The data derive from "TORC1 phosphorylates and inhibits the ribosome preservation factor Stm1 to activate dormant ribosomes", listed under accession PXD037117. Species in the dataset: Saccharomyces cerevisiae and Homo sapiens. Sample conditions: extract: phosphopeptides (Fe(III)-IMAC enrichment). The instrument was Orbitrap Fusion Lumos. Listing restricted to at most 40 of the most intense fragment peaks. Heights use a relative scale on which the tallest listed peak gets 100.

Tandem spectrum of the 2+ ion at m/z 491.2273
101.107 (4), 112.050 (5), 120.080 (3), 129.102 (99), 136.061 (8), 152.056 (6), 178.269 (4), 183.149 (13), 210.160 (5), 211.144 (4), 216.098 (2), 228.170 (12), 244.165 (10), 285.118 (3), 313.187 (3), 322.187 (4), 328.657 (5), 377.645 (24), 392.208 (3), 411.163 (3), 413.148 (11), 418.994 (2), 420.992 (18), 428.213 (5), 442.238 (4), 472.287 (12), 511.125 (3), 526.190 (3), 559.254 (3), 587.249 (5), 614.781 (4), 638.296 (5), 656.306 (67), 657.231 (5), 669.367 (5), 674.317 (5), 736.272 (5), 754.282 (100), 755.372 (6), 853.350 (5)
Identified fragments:
244.165 y2
411.163 y3
526.190 y4
657.231 y5
754.282 y6
377.645 y6++
853.350 y7
228.170 b2
129.102 y1-H2O
313.187 y3-H3PO4
428.213 y4-H3PO4
559.254 y5-H3PO4
656.306 y6-H3PO4
736.272 y6-H2O
328.657 y6-H3PO4++
755.372 y7-H3PO4
210.160 b2-H2O
211.144 b2-NH3
101.107 a1
442.238 precursor-H3PO4++
511.125 int(PMDS[Phospho])
Peptide call: KVPMDS[Phospho]PK, confident, 99%
PTMs: phosphorylation on S6 | Formula: C39H69N10O15PS | Precursor error: -0.2 ppm | Matched intensity: 76% | Bond coverage: 6 of 7 | Precursor neutral mass: 980.440 Da | Stretches of unproven order: P7-K8